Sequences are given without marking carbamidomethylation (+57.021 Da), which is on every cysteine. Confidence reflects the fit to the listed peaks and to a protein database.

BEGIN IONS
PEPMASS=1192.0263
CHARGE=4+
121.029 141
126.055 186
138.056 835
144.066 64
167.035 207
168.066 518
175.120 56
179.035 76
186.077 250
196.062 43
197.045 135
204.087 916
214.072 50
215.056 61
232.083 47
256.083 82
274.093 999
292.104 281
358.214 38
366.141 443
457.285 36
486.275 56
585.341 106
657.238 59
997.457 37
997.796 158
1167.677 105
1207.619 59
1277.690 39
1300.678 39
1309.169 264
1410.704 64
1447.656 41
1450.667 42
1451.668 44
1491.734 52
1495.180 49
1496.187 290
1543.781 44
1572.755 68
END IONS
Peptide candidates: none found
Neutral mass: 4764.076 Da

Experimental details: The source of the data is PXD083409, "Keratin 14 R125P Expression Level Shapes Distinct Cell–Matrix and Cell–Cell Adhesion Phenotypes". The sample derives from Homo sapiens. The peptides result from digestion with trypsin. The mass spectrometer was Q Exactive HF.